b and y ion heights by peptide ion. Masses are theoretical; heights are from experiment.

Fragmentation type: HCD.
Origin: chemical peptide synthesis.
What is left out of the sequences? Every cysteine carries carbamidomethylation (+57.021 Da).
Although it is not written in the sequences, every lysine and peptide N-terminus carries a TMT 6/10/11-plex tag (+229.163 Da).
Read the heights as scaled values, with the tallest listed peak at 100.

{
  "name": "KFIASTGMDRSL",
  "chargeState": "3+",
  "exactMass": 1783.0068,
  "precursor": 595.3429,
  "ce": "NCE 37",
  "x": [132.102, 219.134, 294.218, 367.752, 375.235, 424.294, 459.812, 490.262, 503.328, 553.852, 582.363, 587.428, 621.302, 647.883, 678.324, 705.397, 734.497, 779.372, 866.404, 918.618, 937.441, 1005.650, 1050.525, 1197.593],
  "int": [14, 17, 76, 100, 75, 96, 57, 5, 36, 28, 69, 21, 4, 18, 21, 72, 8, 16, 33, 3, 58, 3, 14, 19],
  "label": ["y1", "y2", "b1²⁺", "b2²⁺", "y3", "b3²⁺", "b4²⁺", "y4", "b5²⁺", "b6²⁺", "b7²⁺", "b1", "y5", "b8²⁺", "y6", "b9²⁺", "b2", "y7", "y8", "b4", "y9", "b5", "y10", "y11"]
}

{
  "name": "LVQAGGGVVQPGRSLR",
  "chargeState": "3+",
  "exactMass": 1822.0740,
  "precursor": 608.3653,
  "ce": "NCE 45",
  "x": [175.119, 288.203, 343.209, 343.254, 375.235, 442.323, 456.772, 531.336, 534.817, 563.328, 570.381, 588.358, 591.839, 627.357, 641.418, 685.410, 691.387, 698.440, 724.930, 740.921, 755.461, 812.483, 824.988, 911.551, 912.537, 1010.620, 1068.627, 1125.649, 1138.678, 1182.670, 1253.707, 1381.766],
  "int": [70, 10, 15, 78, 16, 63, 5, 2, 2, 3, 67, 3, 6, 10, 21, 20, 9, 14, 2, 10, 31, 100, 2, 26, 16, 5, 1, 2, 2, 6, 6, 2],
  "label": ["y1", "y2", "y6²⁺", "b1", "y3", "b2", "y8²⁺", "y4", "y10²⁺", "y11²⁺", "b3", "y5", "y12²⁺", "y13²⁺", "b4", "y6", "y14²⁺", "b5", "b13²⁺", "y15²⁺", "b6", "b7", "b15²⁺", "b8", "y8", "b9", "y10", "y11", "b10", "y12", "y13", "y14"]
}

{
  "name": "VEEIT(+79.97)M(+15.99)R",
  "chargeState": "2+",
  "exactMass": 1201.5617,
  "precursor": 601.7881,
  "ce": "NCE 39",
  "x": [175.119, 322.154, 329.239, 458.281, 587.324, 700.408],
  "int": [84, 23, 41, 46, 100, 33],
  "label": ["y1", "y2", "b1", "b2", "b3", "b4"]
}

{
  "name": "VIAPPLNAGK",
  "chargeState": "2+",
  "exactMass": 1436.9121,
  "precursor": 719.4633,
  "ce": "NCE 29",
  "x": [329.239, 376.276, 433.297, 442.323, 463.287, 504.334, 513.360, 610.413, 618.377, 731.461, 820.549, 828.514, 925.567, 934.592, 996.604, 1005.629, 1109.688],
  "int": [36, 3, 6, 36, 39, 5, 89, 4, 6, 1, 3, 11, 100, 2, 30, 3, 25],
  "label": ["b1", "y1", "y2", "b2", "y7²⁺", "y3", "b3", "b4", "y4", "y5", "b6", "y6", "y7", "b7", "y8", "b8", "y9"]
}